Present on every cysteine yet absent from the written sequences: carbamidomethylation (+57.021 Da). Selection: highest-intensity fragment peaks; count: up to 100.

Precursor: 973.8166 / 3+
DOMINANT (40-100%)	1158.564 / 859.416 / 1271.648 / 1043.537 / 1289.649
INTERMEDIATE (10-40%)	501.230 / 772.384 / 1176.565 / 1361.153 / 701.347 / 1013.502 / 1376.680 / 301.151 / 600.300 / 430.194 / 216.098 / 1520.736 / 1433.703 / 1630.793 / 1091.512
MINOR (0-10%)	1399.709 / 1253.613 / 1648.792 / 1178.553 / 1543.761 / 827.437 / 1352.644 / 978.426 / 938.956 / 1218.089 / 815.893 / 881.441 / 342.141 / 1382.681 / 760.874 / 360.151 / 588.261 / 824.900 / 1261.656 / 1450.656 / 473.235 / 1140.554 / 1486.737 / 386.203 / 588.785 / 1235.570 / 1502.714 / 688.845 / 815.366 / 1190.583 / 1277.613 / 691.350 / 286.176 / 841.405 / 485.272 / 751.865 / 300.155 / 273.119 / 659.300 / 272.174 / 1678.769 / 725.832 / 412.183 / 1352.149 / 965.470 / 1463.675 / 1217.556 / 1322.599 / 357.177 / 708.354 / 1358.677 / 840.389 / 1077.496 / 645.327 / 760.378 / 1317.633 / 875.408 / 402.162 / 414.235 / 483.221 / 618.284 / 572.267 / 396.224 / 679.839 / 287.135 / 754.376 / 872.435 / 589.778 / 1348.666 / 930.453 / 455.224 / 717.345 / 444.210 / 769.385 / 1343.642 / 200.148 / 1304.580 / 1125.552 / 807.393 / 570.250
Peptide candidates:
1. VVSQADARGEYLSGSQLDALSATVAEGN(-nh3)K [75%]
Precursor neutral mass: 2918.428 Da
Matched peaks: {"y3": 301.151, "y4": 430.194, "y5": 501.230, "y7": 701.347, "y8": 772.384, "y9": 859.416, "y11": 1043.537, "y12": 1158.564, "y13": 1271.648, "y14": 1399.709, "y15": 1486.737, "y16": 1543.761, "y17": 1630.793, "y17++": 815.893, "y18++": 872.435, "y24++": 1218.089, "y25++": 1253.613, "y26++": 1317.633, "y27++": 1361.153, "b3": 286.176, "b4": 414.235, "b5": 485.272, "b6": 600.300, "b8": 827.437, "b10": 1013.502, "b11": 1176.565, "b11++": 588.785, "b12": 1289.649, "b12++": 645.327, "b13": 1376.680, "b13++": 688.845, "b14": 1433.703, "b15": 1520.736, "b15++": 760.874, "b16": 1648.792, "b16++": 824.900, "b17++": 881.441, "b18++": 938.956, "y4-H2O": 412.183, "y5-H2O": 483.221, "y8-H2O": 754.376, "y9-H2O": 841.405, "y12-H2O": 1140.554, "y14-NH3": 1382.681, "y14-H2O++": 691.350, "y17-NH3++": 807.393, "y27-H2O++": 1352.149, "y27-NH3++": 1352.644, "b4-H2O": 396.224, "b13-H2O": 1358.677, "b13-H2O++": 679.839, "b14-H2O++": 708.354, "b15-H2O": 1502.714, "b15-H2O++": 751.865, "b19-H2O++": 965.470, "a12": 1261.656, "internal SQ": 216.098, "internal GSQ": 273.119, "internal SQA": 287.135, "internal LDA": 300.155, "internal QLD": 357.177, "internal SGSQ": 360.151, "internal VSQA": 386.203, "internal SQAD": 402.162, "internal SQLD": 444.210}

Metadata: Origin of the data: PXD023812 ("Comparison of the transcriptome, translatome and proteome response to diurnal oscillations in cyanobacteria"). The sample was obtained from Synechocystis sp. PCC 6803 substr. GT-I. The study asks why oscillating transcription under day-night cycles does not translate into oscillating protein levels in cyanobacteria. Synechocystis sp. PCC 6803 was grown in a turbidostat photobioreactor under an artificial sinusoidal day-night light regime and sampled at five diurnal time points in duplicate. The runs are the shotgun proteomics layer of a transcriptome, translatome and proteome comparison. The sample: strain: PCC 6803 substrain GT-I; material: cells; medium: BG-11; setting: turbidostat photobioreactor, artificial day-night light regime, 7% CO2. For digestion, trypsin was used. Instrument: Q Exactive HF, HCD.